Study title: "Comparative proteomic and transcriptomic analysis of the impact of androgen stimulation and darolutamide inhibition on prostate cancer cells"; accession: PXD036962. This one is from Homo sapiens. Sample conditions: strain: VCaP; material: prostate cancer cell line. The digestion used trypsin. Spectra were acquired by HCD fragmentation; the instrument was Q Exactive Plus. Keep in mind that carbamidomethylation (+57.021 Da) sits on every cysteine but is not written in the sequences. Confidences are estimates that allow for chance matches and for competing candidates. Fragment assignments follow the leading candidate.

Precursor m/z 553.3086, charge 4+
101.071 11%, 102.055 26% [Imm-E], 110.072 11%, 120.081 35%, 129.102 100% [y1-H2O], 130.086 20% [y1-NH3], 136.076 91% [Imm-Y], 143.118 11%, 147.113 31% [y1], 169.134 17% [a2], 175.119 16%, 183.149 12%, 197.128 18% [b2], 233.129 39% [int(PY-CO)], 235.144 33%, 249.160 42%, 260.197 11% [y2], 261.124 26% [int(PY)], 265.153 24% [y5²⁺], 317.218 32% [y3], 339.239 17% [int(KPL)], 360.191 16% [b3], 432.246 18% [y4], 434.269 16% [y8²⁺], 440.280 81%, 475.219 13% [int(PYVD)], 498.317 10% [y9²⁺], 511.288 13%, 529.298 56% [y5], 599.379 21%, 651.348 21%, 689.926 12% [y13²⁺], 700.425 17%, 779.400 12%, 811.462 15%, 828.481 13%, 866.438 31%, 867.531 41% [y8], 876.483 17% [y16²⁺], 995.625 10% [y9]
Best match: VPYVDEEGNLVKPLKPN[Deamidated]GIK (0.99)
Modified residues: deamidation on N17; Theoretical neutral mass: 2209.1994 Da; Precursor mass error: +2.6 ppm; Cleavages seen: 11 of 19; Protein: UDP-N-acetylhexosamine pyrophosphorylase-like protein 1 (UAP1L1, Q3KQV9); Measured neutral mass: 2209.205 Da